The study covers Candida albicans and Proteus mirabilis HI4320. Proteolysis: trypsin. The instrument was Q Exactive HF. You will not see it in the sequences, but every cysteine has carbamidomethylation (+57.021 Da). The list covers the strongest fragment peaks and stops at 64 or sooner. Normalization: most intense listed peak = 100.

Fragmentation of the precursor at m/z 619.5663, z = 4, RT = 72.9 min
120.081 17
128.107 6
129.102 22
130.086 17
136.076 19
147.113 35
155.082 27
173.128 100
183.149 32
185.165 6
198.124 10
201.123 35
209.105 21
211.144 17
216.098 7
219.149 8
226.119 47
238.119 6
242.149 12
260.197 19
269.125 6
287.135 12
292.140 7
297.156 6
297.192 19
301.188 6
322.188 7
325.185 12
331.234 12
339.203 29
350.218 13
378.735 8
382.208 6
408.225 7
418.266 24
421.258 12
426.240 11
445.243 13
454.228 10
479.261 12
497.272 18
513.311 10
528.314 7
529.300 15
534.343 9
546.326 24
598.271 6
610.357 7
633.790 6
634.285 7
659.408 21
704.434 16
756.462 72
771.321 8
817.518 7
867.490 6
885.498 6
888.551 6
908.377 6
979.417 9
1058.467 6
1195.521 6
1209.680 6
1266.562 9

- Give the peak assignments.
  {"imm F": 120.081, "y1-H2O": 129.102, "y1-NH3": 130.086, "y1": 147.113, "int. PG": 155.082, "a2": 173.128, "int. PL-CO": 183.149, "b2": 201.123, "int. AH": 209.105, "int. PL": 211.144, "int. QS": 216.098, "int. APG": 226.119, "int. LQ": 242.149, "y2": 260.197, "int. QSA-H2O": 269.125, "int. QSA": 287.135, "int. PGH": 292.140, "int. APGA": 297.156, "int. PGAV": 325.185, "y3": 331.234, "int. PLQ": 339.203, "y7^2": 378.735, "y4": 418.266, "int. PGAVE": 454.228, "int. PLQSA": 497.272, "y10^2": 528.314, "y5-NH3": 529.300, "y5": 546.326, "b11^2": 598.271, "int. PLQSAI": 610.357, "b12^2": 633.790, "y6": 659.408, "y7": 756.462, "y8-H2O": 867.490, "y8": 885.498, "b10": 1058.467, "b11": 1195.521, "y12": 1209.680, "b12": 1266.562}

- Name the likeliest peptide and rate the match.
  SLSPGHTFCAHAPGAVEPLQSAIK (very high, 99%)

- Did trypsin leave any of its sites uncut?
  None present.